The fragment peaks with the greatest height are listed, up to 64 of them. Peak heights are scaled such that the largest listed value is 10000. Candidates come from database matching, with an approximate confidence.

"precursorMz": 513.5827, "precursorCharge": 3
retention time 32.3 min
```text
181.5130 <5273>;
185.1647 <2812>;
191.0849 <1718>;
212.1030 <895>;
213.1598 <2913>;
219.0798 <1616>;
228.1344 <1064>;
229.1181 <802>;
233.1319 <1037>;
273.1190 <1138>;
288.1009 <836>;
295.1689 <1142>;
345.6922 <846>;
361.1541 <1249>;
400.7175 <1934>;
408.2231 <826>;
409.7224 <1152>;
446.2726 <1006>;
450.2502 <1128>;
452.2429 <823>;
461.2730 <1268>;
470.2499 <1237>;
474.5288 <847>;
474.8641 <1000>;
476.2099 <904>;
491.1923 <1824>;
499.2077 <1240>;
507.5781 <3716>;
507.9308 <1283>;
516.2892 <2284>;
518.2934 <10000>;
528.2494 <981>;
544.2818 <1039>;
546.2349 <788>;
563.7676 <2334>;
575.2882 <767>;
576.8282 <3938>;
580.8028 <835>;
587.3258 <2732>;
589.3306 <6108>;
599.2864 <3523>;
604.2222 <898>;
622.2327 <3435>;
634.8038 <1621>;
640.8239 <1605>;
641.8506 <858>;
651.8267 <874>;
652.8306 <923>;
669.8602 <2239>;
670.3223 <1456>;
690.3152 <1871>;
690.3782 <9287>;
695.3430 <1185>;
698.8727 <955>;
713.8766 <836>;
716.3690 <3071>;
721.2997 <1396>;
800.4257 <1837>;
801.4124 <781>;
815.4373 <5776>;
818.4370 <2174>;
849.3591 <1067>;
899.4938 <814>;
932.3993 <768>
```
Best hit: MSSQGMVQTAGGSAVK
Estimated confidence: almost certain, 99%
Lower-ranked matches: none
Modified residues: none; Monoisotopic mass: 1537.7229 Da; Cleavages seen: 8 of 15; Measured neutral mass: 1537.726 Da; Residues whose order the peaks leave open: M1-S2, S3-G5, G12-K16
Matched peaks: a(2) = 191.08 | b(2) = 219.08 | VQ internal = 228.13 | SQG internal = 273.12 | b(3)-H2O = 288.10 | y(7)++ = 295.17 | y(8)++ = 345.69 | y(9)-H2O++ = 400.72 | y(9)++ = 409.72 | y(10)-H2O++ = 450.25 | y(5) = 461.27 | b(5) = 491.19 | parent-H2O+++ = 507.58 | y(6) = 518.29 | y(12)-H2O++ = 544.28 | y(7) = 589.33 | b(6)-H2O = 604.22 | b(6) = 622.23 | y(14)-H2O++ = 651.83 | y(8) = 690.38 | y(15)-H2O++ = 695.34 | b(7) = 721.30 | y(9)-H2O = 800.43 | y(9)-NH3 = 801.41 | y(9) = 818.44 | b(8) = 849.36 | y(10)-H2O = 899.49 | b(9)-H2O = 932.40

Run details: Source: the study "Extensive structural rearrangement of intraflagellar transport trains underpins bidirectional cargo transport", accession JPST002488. Species: Chlamydomonas reinhardtii. The sample: strain: CC-4422 (dhc1b-3, mt+); genotype: dhc1b-3 temperature-sensitive dynein-2 heavy chain mutant; material: cilia; treatment: 34 °C for 10 hours, in situ DSSO cross-linking; medium: Tris-acetate-phosphate (TAP); extract: DSSO cross-linked peptides, size exclusion chromatography fraction; fraction: SEC B12. Enzymatic digestion was performed using trypsin. The instrument used was Orbitrap Eclipse.